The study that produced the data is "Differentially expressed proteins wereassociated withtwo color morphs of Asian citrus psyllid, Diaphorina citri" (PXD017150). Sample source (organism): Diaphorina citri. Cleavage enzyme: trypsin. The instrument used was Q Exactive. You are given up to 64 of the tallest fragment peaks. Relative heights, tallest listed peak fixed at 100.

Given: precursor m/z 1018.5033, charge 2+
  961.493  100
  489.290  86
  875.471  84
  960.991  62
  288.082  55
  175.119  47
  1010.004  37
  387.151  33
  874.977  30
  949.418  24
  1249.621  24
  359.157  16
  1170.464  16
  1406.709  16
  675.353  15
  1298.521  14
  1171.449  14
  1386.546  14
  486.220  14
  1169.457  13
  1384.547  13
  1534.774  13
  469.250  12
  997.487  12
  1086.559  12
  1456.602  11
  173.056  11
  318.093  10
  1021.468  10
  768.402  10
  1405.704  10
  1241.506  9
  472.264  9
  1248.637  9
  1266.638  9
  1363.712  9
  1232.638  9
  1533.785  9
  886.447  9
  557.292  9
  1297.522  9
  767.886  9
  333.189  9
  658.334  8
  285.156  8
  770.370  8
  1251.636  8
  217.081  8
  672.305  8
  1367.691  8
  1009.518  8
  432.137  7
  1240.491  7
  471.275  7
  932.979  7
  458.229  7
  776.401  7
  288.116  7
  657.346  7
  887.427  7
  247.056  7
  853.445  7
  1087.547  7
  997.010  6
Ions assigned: 175.12 [y1+ +R], 489.29 [y4+ +GTR], 675.35 [y6+ +AD], 1266.64 [y11+], 960.99 [y18++], 173.06 [b2+ +DG], 288.08 [b3+ +D], 387.15 [b4+ +V], 486.22 [b5+ +V], 770.37 [b8+ +QGV], 471.28 [y4-H2O+], 472.26 [y4-NH3+], 657.35 [y6-H2O+], 1086.56 [y10-NH3+], 1248.64 [y11-H2O+], 1249.62 [y11-NH3+], 1405.70 [y13-NH3+], 359.16 [a4+], 285.16 [internal-VQG], 961.49 [y18++ iso1], 1406.71 [y13-NH3+ iso1]
Leading candidate: DGDVVQGVYSLVEADGTRR
Reliability: confident
Formula: C85H138N26O32; Theoretical neutral mass: 2034.9970 Da; Mass error: -2.5 ppm; Cleavages seen: 9 of 18; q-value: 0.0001; From protein: Larval cuticle protein A2B-like (LOC103516677, A0A1S3DFD7); Residues: 58-76; Residues whose order the peaks leave open: Q6-V8, Y9-E13, A14-D15, G16-R18